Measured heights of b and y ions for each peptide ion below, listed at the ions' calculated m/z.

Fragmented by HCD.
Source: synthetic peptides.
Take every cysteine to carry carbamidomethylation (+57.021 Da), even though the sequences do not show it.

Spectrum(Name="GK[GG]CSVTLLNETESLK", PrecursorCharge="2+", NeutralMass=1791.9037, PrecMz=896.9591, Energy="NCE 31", ms2=[
    (1147.620,100.0,"y10"),
    (1493.752,57.0,"y13"),
    (933.489,55.0,"y8"),
    (820.405,50.0,"y7"),
    (1333.721,42.0,"y12"),
    (460.197,40.0,"b3"),
    (300.167,39.0,"b2"),
    (1046.573,38.0,"y9"),
    (1246.689,25.0,"y11"),
    (646.298,24.0,"b5"),
    (577.319,17.0,"y5"),
    (347.229,16.0,"y3"),
    (147.113,14.0,"y1"),
    (868.448,13.0,"y14 2+"),
    (706.362,12.0,"y6"),
    (747.345,12.0,"b6"),
    (860.429,12.0,"b7"),
    (973.514,12.0,"b8"),
    (547.229,9.0,"b4"),
    (476.271,8.0,"y4")
])

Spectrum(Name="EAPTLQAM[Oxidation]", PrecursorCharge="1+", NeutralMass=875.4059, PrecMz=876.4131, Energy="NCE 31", ms2=[
    (676.333,100.0,"y6"),
    (237.090,47.0,"y2"),
    (365.149,40.0,"y3"),
    (166.053,36.0,"y1"),
    (640.330,24.0,"b6"),
    (478.233,21.0,"y4"),
    (512.271,21.0,"b5"),
    (399.187,18.0,"b4"),
    (711.367,14.0,"b7"),
    (201.087,7.0,"b2")
])

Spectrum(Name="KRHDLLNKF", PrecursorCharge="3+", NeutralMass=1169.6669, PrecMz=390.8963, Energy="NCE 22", ms2=[
    (166.086,100.0,"y1"),
    (503.301,80.0,"b8 2+"),
    (269.148,50.0,"b4 2+"),
    (439.254,37.0,"b7 2+"),
    (521.308,33.0,"y4"),
    (325.690,30.0,"b5 2+"),
    (634.392,28.0,"y5"),
    (382.232,18.0,"b6 2+"),
    (408.224,16.0,"y3"),
    (294.181,10.0,"y2"),
    (521.793,10.0,"y8 2+"),
    (211.635,9.0,"b3 2+"),
    (763.457,9.0,"b6"),
    (877.500,9.0,"b7"),
    (422.262,7.0,"b3"),
    (537.289,7.0,"b4"),
    (443.743,6.0,"y7 2+"),
    (650.373,6.0,"b5"),
    (749.419,5.0,"y6"),
    (285.203,4.0,"b2"),
    (375.213,4.0,"y6 2+")
])

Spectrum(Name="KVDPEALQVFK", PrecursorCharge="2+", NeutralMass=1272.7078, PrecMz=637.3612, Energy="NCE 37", ms2=[
    (294.181,100.0,"y2"),
    (343.198,100.0,"b3"),
    (931.525,80.0,"y8"),
    (147.113,60.0,"y1"),
    (393.250,36.7,"y3"),
    (640.330,36.7,"b6"),
    (521.308,33.3,"y4"),
    (705.429,26.7,"y6"),
    (1046.552,26.7,"y9"),
    (228.171,23.3,"b2"),
    (881.473,23.3,"b8"),
    (634.392,20.0,"y5"),
    (466.266,13.3,"y8 2+"),
    (834.472,10.0,"y7"),
    (980.541,10.0,"b9"),
    (1145.620,10.0,"y10"),
    (569.293,6.7,"b5"),
    (320.669,3.3,"b6 2+"),
    (377.211,3.3,"b7 2+")
])

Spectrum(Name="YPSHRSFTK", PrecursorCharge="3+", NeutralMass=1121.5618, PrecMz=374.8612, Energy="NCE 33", ms2=[
    (431.730,100.0,"y7 2+"),
    (862.453,86.4,"y7"),
    (147.113,59.1,"y1"),
    (480.257,59.1,"y8 2+"),
    (388.214,40.9,"y6 2+"),
    (775.421,36.4,"y6"),
    (248.160,27.3,"y2"),
    (638.362,18.2,"y5"),
    (482.261,13.6,"y4")
])